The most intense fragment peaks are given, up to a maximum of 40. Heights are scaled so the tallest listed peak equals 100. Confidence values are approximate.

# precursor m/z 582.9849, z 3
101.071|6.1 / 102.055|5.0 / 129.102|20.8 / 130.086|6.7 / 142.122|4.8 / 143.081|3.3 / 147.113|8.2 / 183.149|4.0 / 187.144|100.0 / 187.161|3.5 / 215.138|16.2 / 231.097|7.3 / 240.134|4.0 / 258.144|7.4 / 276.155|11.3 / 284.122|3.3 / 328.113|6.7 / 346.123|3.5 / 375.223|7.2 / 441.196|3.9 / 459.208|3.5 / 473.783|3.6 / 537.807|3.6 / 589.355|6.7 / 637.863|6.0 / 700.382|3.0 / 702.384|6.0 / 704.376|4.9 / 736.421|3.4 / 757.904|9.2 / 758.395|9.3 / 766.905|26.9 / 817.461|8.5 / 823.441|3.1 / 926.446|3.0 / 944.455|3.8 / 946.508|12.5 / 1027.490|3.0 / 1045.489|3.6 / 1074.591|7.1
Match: TIEESLKELDTIVEK - 99%
Monoisotopic mass: 1745.9299 Da; Mass error: +1.7 ppm; Bonds covered: 12 of 14; From protein: Exodeoxyribonuclease 7 small subunit (xseB, A0ABX6JFU4); Residues: 11-25; Residues whose order the peaks leave open: S5-L6, T11-I12
Interpreted peaks: y1 147.113 | y2 276.155 | y3 375.223 | y5 589.355 | y6 704.376 | y7 817.461 | y8 946.508 | y9^2+ 537.807 | y11^2+ 637.863 | y12^2+ 702.384 | y13^2+ 766.905 | y14^2+ 823.441 | b2 215.138 | y1-18 129.102 | y1-17 130.086 | y2-18 258.144 | y13-18^2+ 757.904 | y13-17^2+ 758.395 | a2 187.144 | EES-18 internal 328.113 | EES internal 346.123 | IEES internal 459.208 | imm(E) 102.055

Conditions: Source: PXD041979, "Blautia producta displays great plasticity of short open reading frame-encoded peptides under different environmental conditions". Species: Blautia producta ATCC 27340 = DSM 2950. Sample details: strain: DSM 2950; genome: CP039126; material: cells; time: exponential phase; medium: YCFA; extract: low-molecular-weight fraction, basic depletion (ACN/TEAB). The digestion used trypsin. Peptides were fragmented with HCD.